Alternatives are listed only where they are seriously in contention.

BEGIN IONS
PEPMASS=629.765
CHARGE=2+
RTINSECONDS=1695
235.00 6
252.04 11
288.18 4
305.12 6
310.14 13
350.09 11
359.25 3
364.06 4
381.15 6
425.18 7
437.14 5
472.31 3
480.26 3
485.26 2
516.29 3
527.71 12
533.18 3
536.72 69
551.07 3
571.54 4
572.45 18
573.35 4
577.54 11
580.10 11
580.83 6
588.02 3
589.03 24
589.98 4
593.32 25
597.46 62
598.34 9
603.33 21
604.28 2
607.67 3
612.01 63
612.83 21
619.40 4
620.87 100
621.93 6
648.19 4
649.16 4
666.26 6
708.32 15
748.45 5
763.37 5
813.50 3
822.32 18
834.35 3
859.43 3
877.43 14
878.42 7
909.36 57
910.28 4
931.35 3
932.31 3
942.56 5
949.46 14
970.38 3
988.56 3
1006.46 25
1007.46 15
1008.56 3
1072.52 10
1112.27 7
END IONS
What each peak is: 310.14 y2; 425.18 y3; 593.32 y5; 708.32 y6; 822.32 y7; 909.36 y8; 1072.52 y9; 536.72 y9++; 572.45 y10++; 350.09 b3; 437.14 b4; 551.07 b5; 666.26 b6; 763.37 b7; 834.35 b8; 949.46 b9; 1112.27 b10; 527.71 y9-H2O++; 533.18 b5-H2O; 648.19 b6-H2O; 649.16 b6-NH3; 931.35 b9-H2O; 932.31 b9-NH3; 620.87 precursor-H2O++; 910.28 y8 isotope
Ranked matches:
1. DAYSNDPADYK | secure, 99%
Elemental formula: C54H75N13O22
Theoretical neutral mass: 1257.5150 Da
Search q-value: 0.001
Precursor neutral mass: 1257.515 Da
Order not shown by the fragments: none

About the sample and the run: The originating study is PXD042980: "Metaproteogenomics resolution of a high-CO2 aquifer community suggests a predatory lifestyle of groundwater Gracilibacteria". Metaproteogenomics of a high-CO2 cold-water geyser groundwater community enriched in Gracilibacteria, sampled over a 12-day time series. Groundwater was sequentially filtered onto 0.2-µm and 0.1-µm filters; metaproteomes were measured for a time series of 0.2-µm filters, pooled size fractions and a bulk 0.1-µm filter to infer Gracilibacteria lifestyle from expressed proteins. Digestion: trypsin. Fragmentation was carried out by CID, with LTQ Orbitrap Elite as the instrument. MS2 resolution: low (0.5 m/z tolerance).